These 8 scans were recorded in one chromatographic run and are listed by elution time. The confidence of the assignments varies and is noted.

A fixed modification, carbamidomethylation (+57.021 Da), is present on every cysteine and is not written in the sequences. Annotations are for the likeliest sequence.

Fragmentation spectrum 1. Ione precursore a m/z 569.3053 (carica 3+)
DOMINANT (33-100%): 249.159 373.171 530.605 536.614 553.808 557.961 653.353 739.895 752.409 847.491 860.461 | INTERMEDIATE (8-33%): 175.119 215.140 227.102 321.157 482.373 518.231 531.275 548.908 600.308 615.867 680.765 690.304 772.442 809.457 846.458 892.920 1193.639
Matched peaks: 653.353 [y5+] | 752.409 [y6+] | 553.808 [y9++] | 739.895 [y12++] | 600.308 [b5+] | 373.171 [int. KED]
Rank 1: VQKEDPEKVYETLK
Match confidence: very likely, 90%
Modified residues: none
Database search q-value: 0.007
Precursor neutral mass: 1704.894 Da
Order taken from the database: V1-Q2, K3-D5, P6-K8, Y10-K14

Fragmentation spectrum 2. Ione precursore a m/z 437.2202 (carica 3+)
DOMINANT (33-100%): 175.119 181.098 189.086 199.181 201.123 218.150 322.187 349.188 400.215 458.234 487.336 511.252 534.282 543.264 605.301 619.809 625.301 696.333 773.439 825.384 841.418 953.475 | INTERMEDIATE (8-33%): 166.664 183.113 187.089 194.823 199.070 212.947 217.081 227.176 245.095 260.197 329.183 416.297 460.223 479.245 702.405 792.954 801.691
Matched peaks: 218.150 [y2+] | 349.188 [y3+] | 625.301 [y5+] | 696.333 [y6+] | 825.384 [y7+] | 953.475 [y8+] | 619.809 [y11++] | 201.123 [y2-NH3+] | 460.223 [y4-H2O+] | 329.183 [int. KEA]
Rank 1: AGDIKEAFEMAK
Match confidence: near certain, 99%
Modified residues: none
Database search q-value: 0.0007
Precursor neutral mass: 1308.639 Da
Order taken from the database: G2-I4, F8-E9, A11-K12

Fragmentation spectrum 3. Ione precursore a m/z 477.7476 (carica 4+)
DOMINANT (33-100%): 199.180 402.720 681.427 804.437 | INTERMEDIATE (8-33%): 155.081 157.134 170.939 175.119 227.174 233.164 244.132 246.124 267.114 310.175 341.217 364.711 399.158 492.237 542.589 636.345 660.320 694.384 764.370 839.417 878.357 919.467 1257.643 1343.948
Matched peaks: 175.119 [y1+] | 636.345 [y5+] | 804.437 [y7+] | 402.720 [y7++] | 919.467 [y8+] | 764.370 [y13++] | 227.174 [b2+] | 199.180 [a2+] | 155.081 [int. GP]
Rank 1: LIGPADM(ox)FKDPAFDKAR
Match confidence: very likely, 90%
Modified residues: oxidation on M7
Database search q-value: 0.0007
Precursor neutral mass: 1906.961 Da
Order taken from the database: G3-P4, A5-K9, P11-A12, F13-A16

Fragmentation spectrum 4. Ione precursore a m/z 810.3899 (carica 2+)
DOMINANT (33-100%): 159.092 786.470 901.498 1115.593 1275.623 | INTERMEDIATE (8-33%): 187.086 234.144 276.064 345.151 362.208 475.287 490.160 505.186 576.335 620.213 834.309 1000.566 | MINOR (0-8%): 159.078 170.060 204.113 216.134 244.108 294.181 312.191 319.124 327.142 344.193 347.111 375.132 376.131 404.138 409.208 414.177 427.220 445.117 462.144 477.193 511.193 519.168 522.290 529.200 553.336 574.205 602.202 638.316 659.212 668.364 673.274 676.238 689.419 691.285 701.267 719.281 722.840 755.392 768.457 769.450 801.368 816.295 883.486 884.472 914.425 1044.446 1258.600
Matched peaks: 234.144 [y2+] | 475.287 [y4+] | 576.335 [y5+] | 689.419 [y6+] | 786.470 [y7+] | 901.498 [y8+] | 1000.566 [y9+] | 1115.593 [y10+] | 1275.623 [y11+] | 638.316 [y11++] | 159.078 [b2+] | 505.186 [b4+] | 620.213 [b5+] | 719.281 [b6+] | 834.309 [b7+] | 1044.446 [b9+] | 216.134 [y2-H2O+] | 344.193 [y3-H2O+] | 768.457 [y7-H2O+] | 769.450 [y7-NH3+] | 883.486 [y8-H2O+] | 884.472 [y8-NH3+] | 722.840 [y12-NH3++] | 327.142 [b3-H2O+] | 602.202 [b5-H2O+] | 701.267 [b6-H2O+] | 816.295 [b7-H2O+] | 477.193 [a4+] | 691.285 [a6+] | 244.108 [int. GW] | 276.064 [int. CD] | 294.181 [int. PIT-H2O] | 312.191 [int. PIT] | 375.132 [int. CDV] | 404.138 [int. GWC] | 427.220 [int. DPIT] | 462.144 [int. WCD] | 490.160 [int. CDVD] | 519.168 [int. GWCD] | 553.336 [int. PITLQ] | 159.092 [imm W]
Rank 1: TGWCDVDPITLQSK
Match confidence: likely, 75%
Competing matches: TGWCDVDPLTLQSK (long shot, 25%)
I/L variants: identical fragment masses.
Precursor neutral mass: 1618.765 Da

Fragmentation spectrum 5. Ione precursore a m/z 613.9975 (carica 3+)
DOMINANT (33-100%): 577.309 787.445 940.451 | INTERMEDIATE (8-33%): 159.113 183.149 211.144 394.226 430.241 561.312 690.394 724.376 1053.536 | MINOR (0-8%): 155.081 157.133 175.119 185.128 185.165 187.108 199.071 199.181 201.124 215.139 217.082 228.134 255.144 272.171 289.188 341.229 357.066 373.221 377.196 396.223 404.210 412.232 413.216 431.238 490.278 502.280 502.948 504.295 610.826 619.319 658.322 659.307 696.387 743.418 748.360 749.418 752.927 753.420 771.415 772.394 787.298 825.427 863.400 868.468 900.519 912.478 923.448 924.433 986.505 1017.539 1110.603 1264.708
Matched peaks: 175.119 [y1+] | 272.171 [y2+] | 373.221 [y3+] | 430.241 [y4+] | 577.309 [y5+] | 690.394 [y6+] | 787.445 [y7+] | 394.226 [y7++] | 341.229 [b3+] | 504.295 [b4+] | 561.312 [b5+] | 724.376 [b6+] | 825.427 [b7+] | 413.216 [b7++] | 940.451 [b8+] | 1053.536 [b9+] | 255.144 [y2-NH3+] | 412.232 [y4-H2O+] | 404.210 [b7-H2O++] | 696.387 [a6+] | 157.133 [int. AL-CO] | 183.149 [int. IP-CO] | 185.128 [int. AL] | 199.071 [int. TD-H2O] | 211.144 [int. IP] | 217.082 [int. TD]
Rank 1: RALYGYTDIPIFGTPR
Match confidence: near certain, 99%
Modified residues: none
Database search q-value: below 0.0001
Precursor neutral mass: 1838.971 Da
Order taken from the database: R1-L3

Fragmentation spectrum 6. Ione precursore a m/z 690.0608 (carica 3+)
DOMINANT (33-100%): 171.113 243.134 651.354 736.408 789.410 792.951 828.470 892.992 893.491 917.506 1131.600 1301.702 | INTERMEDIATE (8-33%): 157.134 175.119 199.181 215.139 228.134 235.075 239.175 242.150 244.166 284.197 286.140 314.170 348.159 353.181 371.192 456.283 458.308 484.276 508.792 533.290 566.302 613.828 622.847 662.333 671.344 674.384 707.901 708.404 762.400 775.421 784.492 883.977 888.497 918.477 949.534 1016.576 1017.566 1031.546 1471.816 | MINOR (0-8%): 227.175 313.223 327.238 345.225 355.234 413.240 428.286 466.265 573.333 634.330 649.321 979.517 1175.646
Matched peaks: 175.119 [y1+] | 345.225 [y3+] | 458.308 [y4+] | 573.333 [y5+] | 674.384 [y6+] | 789.410 [y7+] | 917.506 [y8+] | 1016.576 [y9+] | 508.792 [y9++] | 1131.600 [y10+] | 566.302 [y10++] | 622.847 [y11++] | 1301.702 [y12+] | 651.354 [y12++] | 707.901 [y13++] | 1471.816 [y14+] | 736.408 [y14++] | 792.951 [y15++] | 828.470 [y16++] | 892.992 [y17++] | 949.534 [y18++] | 171.113 [b2+] | 284.197 [b3+] | 413.240 [b4+] | 484.276 [b5+] | 466.265 [b5-H2O+] | 456.283 [a5+] | 199.181 [int. IL-CO] | 215.139 [int. LE-CO] | 227.175 [int. IL] | 228.134 [int. GLG] | 242.150 [int. ALG] | 243.134 [int. LE] | 286.140 [int. GID] | 314.170 [int. LEA] | 355.234 [int. ALGL] | 371.192 [int. EALG] | 708.404 [y13++ isotope] | 893.491 [y17++ isotope]
Rank 1: GILEALGLGIDVKDTDIAVR
Match confidence: near certain, 99%
Modified residues: none
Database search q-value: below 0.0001
Precursor neutral mass: 2067.161 Da
Order taken from the database: G1-I2, A18-V19

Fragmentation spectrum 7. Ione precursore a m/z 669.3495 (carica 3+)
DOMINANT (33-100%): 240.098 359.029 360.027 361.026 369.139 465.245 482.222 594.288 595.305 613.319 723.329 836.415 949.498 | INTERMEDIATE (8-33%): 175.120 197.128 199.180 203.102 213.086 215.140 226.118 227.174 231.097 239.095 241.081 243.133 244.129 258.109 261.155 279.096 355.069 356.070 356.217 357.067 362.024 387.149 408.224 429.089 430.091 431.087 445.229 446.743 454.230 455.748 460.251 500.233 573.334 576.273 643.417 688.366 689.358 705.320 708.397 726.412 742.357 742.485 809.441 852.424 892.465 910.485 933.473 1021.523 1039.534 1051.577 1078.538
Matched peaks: 261.155 [y2+] | 408.224 [y3+] | 465.245 [y4+] | 594.288 [y5+] | 723.329 [y6+] | 836.415 [y7+] | 949.498 [y8+] | 1078.538 [y9+] | 258.109 [b2+] | 387.149 [b3+] | 500.233 [b4+] | 613.319 [b5+] | 244.129 [y2-NH3+] | 576.273 [y5-H2O+] | 705.320 [y6-H2O+] | 688.366 [y12-H2O++] | 240.098 [b2-H2O+] | 241.081 [b2-NH3+] | 369.139 [b3-H2O+] | 482.222 [b4-H2O+] | 595.305 [b5-H2O+] | 708.397 [b6-H2O+] | 809.441 [b7-H2O+] | 910.485 [b8-H2O+] | 1039.534 [b9-H2O+] | 197.128 [int. LT-H2O] | 199.180 [int. LI-CO] | 203.102 [int. TT] | 213.086 [int. TE-H2O] | 215.140 [int. LT] | 227.174 [int. LI] | 231.097 [int. TE] | 243.133 [int. EL] | 356.217 [int. ELI] | 445.229 [int. LTTE]
Rank 1: EQELILTTEILEEGFNK
Match confidence: near certain, 99%
Modified residues: none
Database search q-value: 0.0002
Precursor neutral mass: 2005.027 Da
Order taken from the database: E1-Q2, L6-T8, N16-K17

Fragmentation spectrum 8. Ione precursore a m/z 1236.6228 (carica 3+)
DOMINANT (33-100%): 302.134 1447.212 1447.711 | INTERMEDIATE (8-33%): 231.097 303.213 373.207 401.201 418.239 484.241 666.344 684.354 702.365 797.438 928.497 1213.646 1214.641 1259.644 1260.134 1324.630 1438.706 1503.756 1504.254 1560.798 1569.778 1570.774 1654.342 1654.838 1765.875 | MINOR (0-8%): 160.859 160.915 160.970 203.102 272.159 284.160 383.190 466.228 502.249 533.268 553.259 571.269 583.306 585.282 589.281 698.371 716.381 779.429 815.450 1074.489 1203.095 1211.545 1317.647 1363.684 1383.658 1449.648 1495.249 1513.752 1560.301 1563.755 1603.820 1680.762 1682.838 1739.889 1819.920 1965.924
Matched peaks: 303.213 [y2+] | 418.239 [y3+] | 928.497 [y7+] | 1213.646 [y9+] | 1569.778 [y13+] | 1819.920 [y15+] | 1203.095 [y20++] | 1259.644 [y21++] | 1447.212 [y24++] | 1503.756 [y25++] | 1560.301 [y26++] | 1603.820 [y27++] | 1654.342 [y28++] | 231.097 [b2+] | 302.134 [b3+] | 401.201 [b4+] | 502.249 [b5+] | 589.281 [b6+] | 702.365 [b7+] | 815.450 [b8+] | 1438.706 [y24-NH3++] | 1495.249 [y25-NH3++] | 383.190 [b4-H2O+] | 484.241 [b5-H2O+] | 571.269 [b6-H2O+] | 684.354 [b7-H2O+] | 797.438 [b8-H2O+] | 203.102 [a2+] | 373.207 [a4+] | 272.159 [int. AVT] | 1214.641 [y9+ isotope] | 1447.711 [y24++ isotope] | 1504.254 [y25++ isotope] | 1560.798 [y26++ isotope] | 1570.774 [y13+ isotope] | 1654.838 [y28++ isotope]
Rank 1: TEAVTSLLPYDLGWENVHIGPSDWVPWLNDRK
Match confidence: near certain, 99%
Modified residues: none
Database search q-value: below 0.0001
Precursor neutral mass: 3706.847 Da
Order taken from the database: T1-E2, P9-D11, G13-V17, H18-I19, G20-D23, W24-V25, P26-N29, R31-K32

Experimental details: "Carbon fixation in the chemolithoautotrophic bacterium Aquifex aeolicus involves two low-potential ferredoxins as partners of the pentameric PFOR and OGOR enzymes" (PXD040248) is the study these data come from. This sample is of Aquifex aeolicus origin. Cleavage enzyme: trypsin. Peptides were fragmented with HCD and the spectra were recorded on Q Exactive.